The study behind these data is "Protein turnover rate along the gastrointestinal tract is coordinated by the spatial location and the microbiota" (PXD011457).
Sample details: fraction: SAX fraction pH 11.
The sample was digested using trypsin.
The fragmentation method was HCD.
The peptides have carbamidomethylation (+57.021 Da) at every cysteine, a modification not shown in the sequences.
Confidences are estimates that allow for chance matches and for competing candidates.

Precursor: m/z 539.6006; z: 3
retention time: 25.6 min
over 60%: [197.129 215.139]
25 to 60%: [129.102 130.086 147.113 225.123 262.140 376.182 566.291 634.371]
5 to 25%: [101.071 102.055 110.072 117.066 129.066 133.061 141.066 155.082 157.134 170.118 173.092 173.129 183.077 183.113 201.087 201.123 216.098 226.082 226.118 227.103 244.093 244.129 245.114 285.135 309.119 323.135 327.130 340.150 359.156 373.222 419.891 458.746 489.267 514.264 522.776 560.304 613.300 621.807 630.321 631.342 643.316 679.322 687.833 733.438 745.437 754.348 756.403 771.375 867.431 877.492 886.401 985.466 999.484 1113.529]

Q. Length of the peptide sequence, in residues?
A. 14 residues.

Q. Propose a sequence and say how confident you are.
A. ELDQSQREAALNDK
Assignment confidence: 99%
Runners-up: none

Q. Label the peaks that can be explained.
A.
- imm Q, 101.071
- a(1), 102.055
- y(1)-H2O, 129.102
- y(1)-NH3, 130.086
- y(1), 147.113
- int EA-CO, 173.092
- int EA-H2O, 183.077
- int EA, 201.087
- a(2), 215.139
- int QS, 216.098
- b(2)-H2O, 225.123
- int DQ, 244.093
- y(2)-H2O, 244.129
- y(2)-NH3, 245.114
- y(2), 262.140
- b(3)-H2O, 340.150
- y(3)-NH3, 359.156
- y(3), 376.182
- y(8)++, 458.746
- y(4), 489.267
- y(9)-NH3++, 514.264
- y(9)++, 522.776
- y(5), 560.304
- y(10)++, 566.291
- y(11)-NH3++, 621.807
- y(11)++, 630.321
- y(6), 631.342
- y(12)-NH3++, 679.322
- y(12)++, 687.833